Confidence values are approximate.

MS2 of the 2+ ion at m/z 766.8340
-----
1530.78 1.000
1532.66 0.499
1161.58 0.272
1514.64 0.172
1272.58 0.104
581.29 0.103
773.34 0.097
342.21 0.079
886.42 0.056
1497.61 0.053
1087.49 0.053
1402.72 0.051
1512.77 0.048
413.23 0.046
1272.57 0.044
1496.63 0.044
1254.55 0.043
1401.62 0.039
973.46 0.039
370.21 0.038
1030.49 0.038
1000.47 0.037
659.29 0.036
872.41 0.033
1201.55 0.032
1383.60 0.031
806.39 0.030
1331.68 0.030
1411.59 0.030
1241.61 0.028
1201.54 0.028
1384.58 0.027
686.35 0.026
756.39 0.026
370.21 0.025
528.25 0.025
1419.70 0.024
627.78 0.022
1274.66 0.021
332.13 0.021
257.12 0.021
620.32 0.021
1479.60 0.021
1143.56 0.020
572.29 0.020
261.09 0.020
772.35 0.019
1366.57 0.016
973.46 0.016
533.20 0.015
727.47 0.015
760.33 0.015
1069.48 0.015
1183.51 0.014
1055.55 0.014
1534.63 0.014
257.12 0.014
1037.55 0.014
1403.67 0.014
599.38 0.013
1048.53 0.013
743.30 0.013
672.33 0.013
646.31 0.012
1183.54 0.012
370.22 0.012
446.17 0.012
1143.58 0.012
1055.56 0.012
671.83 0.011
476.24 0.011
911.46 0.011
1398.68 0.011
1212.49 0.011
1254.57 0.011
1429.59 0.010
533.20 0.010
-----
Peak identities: 261.09 b2 | 332.13 b3 | 413.23 y3 | 446.17 b4 | 528.25 y4 | 533.20 b5 | 627.78 y11-18^2 | 659.29 y5 | 743.30 b7-17 | 760.33 b7 | 773.34 y6 | 886.42 y7 | 1000.47 y8 | 1069.48 y9-18 | 1087.49 y9 | 1183.54 y10-18 | 1201.54 y10 | 1254.57 y11-18 | 1272.58 y11 | 1383.60 y12-18 | 1384.58 y12-17 | 1401.62 y12 | 1532.66 precursor
Call: MEANSNLNMN(deam)HTR
Conf.: 99%
Molecular formula: C59H97N21O23S2 | Measured neutral mass: 1531.653 Da | Order not fixed by the main ion series: H11-R13

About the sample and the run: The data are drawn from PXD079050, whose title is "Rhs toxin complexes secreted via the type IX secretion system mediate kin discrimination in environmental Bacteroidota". The specimen is from Chryseobacterium nematophagum. The study asks how Rhs toxin complexes (RtnA, RtnB, RtnC) of Chryseobacterium nematophagum are secreted and whether secretion depends on the type IX secretion system. Culture supernatant proteins (secretomes) from wild type and a T9SS mutant were compared by label-free proteomics, three replicates each. The sample: material: culture supernatant (secreted proteins); genotype: wild type; time: overnight culture; extract: TCA precipitation. Digest: trypsin. The mass spectrometer used for acquisition was timsTOF HT.